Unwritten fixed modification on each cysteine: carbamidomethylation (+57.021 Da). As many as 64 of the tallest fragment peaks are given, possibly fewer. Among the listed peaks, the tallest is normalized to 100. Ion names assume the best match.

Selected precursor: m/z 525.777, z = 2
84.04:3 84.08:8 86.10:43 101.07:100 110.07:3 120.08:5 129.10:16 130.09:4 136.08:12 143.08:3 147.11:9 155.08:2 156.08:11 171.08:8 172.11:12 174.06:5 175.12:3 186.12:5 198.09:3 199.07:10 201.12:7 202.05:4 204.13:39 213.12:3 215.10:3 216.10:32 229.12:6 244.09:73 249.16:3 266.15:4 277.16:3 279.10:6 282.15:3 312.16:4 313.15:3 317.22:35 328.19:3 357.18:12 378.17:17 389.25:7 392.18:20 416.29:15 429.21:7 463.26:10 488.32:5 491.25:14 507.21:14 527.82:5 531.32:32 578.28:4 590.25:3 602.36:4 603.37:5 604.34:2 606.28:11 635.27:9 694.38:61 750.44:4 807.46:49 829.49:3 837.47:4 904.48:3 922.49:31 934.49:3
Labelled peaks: none made
Top hit: no confident match

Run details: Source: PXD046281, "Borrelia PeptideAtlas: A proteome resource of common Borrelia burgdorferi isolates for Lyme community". Organism of origin: Borreliella burgdorferi. Conditions of this sample: run type: fraction series; strain: B31-5A4; extract: total proteome, high pH reversed-phase fractionation; fraction: fraction 11.